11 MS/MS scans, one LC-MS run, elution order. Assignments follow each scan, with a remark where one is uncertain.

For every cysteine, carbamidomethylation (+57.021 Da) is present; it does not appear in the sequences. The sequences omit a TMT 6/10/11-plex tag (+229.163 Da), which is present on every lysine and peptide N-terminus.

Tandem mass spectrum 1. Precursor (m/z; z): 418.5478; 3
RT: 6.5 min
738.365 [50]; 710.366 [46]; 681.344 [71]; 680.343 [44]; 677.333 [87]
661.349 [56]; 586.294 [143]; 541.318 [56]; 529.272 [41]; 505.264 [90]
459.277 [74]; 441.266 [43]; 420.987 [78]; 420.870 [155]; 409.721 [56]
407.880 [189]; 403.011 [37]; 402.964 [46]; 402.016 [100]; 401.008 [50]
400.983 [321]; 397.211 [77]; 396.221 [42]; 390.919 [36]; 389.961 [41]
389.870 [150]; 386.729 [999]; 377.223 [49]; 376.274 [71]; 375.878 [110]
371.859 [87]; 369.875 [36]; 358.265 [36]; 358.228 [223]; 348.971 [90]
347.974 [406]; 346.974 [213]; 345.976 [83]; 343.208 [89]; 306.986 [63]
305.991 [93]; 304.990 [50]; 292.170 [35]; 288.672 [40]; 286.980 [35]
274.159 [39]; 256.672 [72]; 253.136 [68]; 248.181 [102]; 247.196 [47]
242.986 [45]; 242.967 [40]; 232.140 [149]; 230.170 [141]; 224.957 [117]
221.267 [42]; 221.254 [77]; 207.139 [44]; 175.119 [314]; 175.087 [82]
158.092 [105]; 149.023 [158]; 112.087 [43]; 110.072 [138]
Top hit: unassigned

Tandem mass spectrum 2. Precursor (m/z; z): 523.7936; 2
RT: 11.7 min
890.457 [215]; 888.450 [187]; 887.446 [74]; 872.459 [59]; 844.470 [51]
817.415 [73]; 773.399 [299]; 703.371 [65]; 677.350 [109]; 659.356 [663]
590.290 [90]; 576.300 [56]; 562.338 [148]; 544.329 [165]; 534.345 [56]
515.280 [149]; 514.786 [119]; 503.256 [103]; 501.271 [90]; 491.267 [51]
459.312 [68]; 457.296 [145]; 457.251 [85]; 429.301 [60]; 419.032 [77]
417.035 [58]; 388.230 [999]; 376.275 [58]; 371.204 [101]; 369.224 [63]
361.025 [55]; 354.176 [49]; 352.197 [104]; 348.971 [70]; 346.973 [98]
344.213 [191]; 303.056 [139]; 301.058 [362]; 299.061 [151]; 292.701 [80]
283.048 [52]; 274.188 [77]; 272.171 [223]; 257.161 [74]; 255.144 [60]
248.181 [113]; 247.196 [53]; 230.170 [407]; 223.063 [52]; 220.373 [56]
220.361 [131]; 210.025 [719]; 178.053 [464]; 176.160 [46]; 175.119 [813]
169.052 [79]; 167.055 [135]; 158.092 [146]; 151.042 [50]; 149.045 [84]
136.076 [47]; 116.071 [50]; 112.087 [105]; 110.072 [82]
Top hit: unassigned

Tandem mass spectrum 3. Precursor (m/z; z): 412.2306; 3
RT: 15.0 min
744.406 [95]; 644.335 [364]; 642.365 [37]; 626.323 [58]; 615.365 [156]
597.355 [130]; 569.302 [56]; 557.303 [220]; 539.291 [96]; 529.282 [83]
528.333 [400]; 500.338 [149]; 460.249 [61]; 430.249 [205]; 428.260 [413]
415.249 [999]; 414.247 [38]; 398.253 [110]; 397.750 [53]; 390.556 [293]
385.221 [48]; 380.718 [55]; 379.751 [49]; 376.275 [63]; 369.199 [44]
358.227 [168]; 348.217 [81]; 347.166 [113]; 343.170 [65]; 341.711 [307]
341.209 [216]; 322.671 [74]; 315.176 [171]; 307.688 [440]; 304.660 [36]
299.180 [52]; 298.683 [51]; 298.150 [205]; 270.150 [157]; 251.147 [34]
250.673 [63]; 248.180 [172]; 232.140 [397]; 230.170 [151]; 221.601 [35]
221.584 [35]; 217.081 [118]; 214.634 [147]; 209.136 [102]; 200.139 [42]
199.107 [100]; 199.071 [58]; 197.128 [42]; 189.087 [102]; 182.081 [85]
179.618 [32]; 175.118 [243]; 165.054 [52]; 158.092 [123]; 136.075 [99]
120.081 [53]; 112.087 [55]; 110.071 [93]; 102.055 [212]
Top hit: no confident match

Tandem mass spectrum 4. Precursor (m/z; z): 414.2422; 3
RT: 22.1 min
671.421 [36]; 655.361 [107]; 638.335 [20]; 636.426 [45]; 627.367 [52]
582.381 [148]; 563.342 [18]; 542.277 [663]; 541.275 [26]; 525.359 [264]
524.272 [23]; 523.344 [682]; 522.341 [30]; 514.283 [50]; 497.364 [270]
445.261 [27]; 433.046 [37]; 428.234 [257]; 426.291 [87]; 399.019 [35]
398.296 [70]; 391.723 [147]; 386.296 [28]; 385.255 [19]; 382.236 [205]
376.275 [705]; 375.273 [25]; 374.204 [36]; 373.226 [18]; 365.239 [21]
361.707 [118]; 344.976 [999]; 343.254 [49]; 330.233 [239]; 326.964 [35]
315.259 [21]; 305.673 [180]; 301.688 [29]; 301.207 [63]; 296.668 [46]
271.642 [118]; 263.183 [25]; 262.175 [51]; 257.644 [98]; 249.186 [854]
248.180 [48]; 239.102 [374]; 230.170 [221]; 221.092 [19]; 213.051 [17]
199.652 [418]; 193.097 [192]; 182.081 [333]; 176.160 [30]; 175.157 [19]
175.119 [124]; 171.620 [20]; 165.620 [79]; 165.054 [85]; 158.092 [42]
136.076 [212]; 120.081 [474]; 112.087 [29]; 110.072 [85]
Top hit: unknown

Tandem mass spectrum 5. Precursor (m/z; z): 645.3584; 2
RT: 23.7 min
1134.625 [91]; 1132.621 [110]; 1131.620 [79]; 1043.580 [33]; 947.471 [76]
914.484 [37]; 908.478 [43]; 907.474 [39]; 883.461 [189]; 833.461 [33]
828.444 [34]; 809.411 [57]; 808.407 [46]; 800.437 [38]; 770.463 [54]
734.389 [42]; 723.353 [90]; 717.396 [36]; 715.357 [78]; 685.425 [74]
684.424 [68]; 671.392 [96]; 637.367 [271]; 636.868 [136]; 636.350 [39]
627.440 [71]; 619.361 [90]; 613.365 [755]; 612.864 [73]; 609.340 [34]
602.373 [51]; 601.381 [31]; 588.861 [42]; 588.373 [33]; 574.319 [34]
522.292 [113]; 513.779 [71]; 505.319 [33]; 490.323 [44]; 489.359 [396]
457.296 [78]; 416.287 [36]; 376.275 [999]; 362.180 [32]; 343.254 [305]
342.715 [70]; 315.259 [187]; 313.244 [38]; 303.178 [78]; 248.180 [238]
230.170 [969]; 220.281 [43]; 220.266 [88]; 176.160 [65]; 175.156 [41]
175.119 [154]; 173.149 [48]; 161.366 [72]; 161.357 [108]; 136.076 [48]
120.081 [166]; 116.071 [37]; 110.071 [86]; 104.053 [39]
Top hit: unknown

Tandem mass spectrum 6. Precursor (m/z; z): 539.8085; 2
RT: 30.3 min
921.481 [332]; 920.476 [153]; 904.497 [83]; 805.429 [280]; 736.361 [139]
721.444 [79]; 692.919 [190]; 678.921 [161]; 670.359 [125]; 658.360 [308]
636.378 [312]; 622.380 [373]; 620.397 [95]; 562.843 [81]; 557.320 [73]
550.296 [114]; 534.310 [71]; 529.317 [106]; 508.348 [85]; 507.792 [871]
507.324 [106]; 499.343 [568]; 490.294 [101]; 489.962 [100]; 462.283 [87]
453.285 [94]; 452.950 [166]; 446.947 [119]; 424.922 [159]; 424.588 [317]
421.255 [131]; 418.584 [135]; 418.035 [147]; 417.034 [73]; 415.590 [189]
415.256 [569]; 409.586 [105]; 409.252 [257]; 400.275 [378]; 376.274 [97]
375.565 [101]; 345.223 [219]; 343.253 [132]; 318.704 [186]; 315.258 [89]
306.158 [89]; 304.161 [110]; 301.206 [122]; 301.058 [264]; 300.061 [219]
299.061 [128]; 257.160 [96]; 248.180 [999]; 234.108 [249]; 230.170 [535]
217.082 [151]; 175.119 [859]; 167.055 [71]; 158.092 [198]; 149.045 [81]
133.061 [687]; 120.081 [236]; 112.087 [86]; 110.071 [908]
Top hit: LEGEFVR (prob. 0.90)
Assigned peaks: 175.119 = y1, 421.255 = y3, 550.296 = y4, 304.161 = y5^2, 736.361 = y6, 343.253 = b1, 529.317 = b3, 658.360 = b4, 805.429 = b5, 904.497 = b6, 158.092 = y1-17, 257.160 = y2-17, 315.258 = a1, 112.087 = immonium R-17, 120.081 = immonium F, 230.170 = cleaved tag

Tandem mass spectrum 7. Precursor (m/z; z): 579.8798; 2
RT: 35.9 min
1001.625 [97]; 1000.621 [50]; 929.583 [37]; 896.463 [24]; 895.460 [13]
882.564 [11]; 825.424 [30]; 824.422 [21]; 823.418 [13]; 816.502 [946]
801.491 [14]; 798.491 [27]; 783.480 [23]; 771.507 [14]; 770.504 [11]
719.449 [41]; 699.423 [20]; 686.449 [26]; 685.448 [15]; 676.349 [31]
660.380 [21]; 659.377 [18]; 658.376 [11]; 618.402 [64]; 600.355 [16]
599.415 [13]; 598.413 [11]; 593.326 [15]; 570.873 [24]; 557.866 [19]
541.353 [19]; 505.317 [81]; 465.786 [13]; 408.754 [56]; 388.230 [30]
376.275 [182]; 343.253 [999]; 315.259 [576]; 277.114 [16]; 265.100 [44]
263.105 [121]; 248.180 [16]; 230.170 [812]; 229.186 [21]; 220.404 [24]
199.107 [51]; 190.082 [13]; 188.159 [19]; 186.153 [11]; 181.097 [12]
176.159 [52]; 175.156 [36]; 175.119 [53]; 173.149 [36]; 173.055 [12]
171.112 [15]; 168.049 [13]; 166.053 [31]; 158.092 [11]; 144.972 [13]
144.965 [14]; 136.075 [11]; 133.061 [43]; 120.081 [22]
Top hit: no reliable match

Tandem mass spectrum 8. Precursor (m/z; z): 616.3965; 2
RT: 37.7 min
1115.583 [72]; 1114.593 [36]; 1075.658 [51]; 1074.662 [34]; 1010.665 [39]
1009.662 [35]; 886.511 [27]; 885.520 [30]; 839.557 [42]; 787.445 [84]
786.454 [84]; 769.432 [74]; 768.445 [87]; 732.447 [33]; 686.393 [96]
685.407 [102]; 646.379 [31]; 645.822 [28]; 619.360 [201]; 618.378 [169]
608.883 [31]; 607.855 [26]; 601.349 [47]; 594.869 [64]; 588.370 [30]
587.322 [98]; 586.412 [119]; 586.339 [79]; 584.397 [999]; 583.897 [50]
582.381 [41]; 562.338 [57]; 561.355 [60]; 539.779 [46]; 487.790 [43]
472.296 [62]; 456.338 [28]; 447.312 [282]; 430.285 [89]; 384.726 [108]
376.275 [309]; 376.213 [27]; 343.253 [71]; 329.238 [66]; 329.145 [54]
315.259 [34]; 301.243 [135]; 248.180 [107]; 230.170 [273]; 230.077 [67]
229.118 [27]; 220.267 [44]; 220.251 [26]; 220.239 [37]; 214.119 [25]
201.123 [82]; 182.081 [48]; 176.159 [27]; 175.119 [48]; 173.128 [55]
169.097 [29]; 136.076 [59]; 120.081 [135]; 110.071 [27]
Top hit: unidentified

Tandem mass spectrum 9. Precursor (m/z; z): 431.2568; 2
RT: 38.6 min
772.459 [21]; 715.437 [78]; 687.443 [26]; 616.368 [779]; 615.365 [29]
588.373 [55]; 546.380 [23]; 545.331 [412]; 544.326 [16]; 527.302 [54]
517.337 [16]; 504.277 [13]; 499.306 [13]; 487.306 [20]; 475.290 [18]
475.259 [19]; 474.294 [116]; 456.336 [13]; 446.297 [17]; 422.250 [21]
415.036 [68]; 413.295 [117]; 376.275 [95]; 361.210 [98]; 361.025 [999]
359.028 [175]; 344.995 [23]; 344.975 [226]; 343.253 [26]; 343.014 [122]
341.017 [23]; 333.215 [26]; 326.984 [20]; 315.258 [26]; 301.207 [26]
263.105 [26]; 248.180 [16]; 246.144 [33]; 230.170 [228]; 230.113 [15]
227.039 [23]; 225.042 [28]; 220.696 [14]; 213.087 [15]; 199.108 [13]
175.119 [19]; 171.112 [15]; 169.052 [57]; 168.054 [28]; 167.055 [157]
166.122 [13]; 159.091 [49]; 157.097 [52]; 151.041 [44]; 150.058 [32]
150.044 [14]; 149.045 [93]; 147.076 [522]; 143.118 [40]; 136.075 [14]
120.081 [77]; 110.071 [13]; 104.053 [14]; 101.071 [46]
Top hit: MLAAVGA (prob. 0.80)
Assigned peaks: 147.076 = y2, 246.144 = y3, 361.210 = b1, 474.294 = b2, 545.331 = b3, 616.368 = b4, 715.437 = b5, 772.459 = b6, 333.215 = a1, 446.297 = a2, 517.337 = a3, 588.373 = a4, 687.443 = a5, 422.250 = parent-18^2, 104.053 = immonium M, 230.170 = cleaved tag

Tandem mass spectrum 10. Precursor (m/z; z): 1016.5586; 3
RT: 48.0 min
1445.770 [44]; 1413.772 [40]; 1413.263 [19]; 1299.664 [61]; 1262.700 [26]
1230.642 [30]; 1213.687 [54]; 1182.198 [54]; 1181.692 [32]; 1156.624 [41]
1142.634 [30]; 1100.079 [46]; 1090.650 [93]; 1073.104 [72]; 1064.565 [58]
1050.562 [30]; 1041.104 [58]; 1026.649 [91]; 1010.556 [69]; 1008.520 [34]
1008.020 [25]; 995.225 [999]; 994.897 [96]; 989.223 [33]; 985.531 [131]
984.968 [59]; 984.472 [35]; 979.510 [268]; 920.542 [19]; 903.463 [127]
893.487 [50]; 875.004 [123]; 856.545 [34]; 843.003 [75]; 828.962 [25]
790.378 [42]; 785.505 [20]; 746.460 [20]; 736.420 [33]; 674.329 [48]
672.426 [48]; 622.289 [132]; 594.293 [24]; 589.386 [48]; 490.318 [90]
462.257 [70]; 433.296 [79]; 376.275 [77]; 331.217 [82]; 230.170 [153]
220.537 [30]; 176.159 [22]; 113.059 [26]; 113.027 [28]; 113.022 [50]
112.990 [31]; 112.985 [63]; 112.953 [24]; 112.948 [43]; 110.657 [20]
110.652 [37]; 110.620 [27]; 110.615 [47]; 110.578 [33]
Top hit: no confident match

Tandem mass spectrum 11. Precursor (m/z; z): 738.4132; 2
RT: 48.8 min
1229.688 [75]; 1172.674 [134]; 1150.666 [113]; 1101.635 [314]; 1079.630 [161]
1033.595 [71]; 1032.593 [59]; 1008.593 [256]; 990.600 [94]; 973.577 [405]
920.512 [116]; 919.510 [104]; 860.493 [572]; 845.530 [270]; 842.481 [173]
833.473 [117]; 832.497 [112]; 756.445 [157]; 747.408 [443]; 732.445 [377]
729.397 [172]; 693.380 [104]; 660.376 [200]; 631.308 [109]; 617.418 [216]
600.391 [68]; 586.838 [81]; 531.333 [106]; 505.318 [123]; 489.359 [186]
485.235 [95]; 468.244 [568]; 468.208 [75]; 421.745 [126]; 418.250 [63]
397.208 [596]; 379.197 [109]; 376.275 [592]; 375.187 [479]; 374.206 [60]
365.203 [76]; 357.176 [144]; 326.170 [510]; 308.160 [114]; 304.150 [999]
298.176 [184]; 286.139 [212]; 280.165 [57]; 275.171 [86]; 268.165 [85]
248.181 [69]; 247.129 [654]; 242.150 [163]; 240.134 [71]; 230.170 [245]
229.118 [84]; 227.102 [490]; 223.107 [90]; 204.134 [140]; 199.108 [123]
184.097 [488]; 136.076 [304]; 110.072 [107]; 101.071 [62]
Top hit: no reliable match

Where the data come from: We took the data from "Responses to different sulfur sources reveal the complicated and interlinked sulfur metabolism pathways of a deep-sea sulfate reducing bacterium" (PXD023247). The sample originates from Oceanidesulfovibrio marinus. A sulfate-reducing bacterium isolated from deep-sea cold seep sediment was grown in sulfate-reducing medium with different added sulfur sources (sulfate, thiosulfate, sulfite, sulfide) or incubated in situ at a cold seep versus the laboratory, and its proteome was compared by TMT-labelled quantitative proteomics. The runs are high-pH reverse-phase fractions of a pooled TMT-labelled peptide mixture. Sample details: run type: fraction series; strain: CS1; material: cells. The peptides result from digestion with trypsin. These are HCD spectra acquired on Q Exactive Plus.